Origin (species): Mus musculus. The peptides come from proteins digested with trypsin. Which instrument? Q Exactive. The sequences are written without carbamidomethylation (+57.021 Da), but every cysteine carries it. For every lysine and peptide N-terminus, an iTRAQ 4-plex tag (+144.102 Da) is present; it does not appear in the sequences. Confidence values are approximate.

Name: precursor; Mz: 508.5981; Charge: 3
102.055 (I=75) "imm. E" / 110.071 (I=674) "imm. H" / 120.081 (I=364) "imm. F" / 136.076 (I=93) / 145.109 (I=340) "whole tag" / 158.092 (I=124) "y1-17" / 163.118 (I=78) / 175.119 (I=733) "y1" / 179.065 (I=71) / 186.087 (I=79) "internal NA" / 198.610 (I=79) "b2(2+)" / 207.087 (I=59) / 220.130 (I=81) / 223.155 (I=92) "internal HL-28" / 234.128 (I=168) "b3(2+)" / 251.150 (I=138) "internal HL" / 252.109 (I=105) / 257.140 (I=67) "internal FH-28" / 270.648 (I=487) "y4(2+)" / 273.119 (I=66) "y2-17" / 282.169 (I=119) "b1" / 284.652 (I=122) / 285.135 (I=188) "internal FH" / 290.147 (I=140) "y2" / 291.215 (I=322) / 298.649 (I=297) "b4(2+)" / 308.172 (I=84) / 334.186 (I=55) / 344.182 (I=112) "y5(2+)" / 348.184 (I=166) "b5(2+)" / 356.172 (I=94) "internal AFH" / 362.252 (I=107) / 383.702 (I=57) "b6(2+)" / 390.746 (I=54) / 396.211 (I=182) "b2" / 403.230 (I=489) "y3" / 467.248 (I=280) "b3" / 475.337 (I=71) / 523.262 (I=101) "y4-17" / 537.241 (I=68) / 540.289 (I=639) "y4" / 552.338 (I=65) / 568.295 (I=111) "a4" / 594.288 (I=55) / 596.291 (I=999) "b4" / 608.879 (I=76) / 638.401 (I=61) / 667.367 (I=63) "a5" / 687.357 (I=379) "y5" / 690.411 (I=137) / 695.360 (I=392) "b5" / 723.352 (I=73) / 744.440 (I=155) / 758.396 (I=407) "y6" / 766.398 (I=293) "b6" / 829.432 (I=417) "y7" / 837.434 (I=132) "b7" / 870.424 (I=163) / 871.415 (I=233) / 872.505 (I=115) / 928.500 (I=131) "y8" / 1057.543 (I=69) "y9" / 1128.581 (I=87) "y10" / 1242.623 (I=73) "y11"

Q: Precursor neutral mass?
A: M = (m/z − 1.00728) × 3 = 1522.772 Da.

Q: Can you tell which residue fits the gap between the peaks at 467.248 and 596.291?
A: For a gap of 129.043, the match is glutamate (E), with residue mass 129.043.

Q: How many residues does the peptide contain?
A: Its length is 12 residues.

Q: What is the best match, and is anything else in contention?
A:
#1 HNAEVAAFHLDR	0.99

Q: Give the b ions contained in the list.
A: b1, b2, b3, b4, b5, b6 and b7.

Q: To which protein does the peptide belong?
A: Glycosaminoglycan xylosylkinase (Fam20b, Q8VCS3), residues 144 to 155.